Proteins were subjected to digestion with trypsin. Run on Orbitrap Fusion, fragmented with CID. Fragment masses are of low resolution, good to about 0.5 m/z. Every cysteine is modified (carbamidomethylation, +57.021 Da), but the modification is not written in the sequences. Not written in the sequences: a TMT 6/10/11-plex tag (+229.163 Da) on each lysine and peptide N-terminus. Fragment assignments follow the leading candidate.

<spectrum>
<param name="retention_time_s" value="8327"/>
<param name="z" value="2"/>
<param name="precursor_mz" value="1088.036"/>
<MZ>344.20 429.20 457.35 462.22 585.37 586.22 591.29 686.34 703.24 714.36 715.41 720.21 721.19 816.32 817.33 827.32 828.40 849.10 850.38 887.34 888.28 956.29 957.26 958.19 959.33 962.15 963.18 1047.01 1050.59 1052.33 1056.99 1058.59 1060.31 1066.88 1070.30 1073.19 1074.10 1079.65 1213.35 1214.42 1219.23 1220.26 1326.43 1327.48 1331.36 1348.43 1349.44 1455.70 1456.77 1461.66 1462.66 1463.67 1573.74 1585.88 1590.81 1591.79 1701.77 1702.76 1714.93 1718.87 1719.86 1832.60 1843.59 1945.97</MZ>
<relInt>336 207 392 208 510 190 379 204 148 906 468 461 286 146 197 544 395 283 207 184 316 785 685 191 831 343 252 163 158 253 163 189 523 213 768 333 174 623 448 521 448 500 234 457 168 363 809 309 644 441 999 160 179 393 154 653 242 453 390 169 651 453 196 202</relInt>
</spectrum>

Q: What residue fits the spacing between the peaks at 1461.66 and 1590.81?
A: Gap: 129.15 | Match: glutamate (E) | Residue mass: 129.04

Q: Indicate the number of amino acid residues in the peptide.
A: Length: 16 residues.

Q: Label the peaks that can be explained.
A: y4 462.22, y5 +E 591.29, y6 +E 720.21, y7 +E 849.10, y8 +L 962.15, y10 +EQ 1219.23, y11 +E 1348.43, y12 +L 1461.66, y13 +E 1590.81, y14 +Q 1718.87, b1 +N 344.20, b2 +I 457.35, b3 +Q 585.37, b4 +E 714.36, b5 +L 827.32, b6 +E 956.29, b8 +EQ 1213.35, b9 +L 1326.43, b10 +E 1455.70, y6-NH3 703.24, y11-NH3 1331.36, y14-NH3 1701.77, a2 429.20, a4 686.34, b3+i 586.22, b4+i 715.41, y8+i 963.18

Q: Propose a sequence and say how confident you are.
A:
- NIQELEEQLEEEESAR: near certain

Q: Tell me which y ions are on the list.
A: y4, y5, y6, y7, y8, y10, y11, y12, y13 and y14.

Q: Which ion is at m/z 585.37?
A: It is b3 at m/z 585.37: the first 3 residues (NIQ), charge 1+.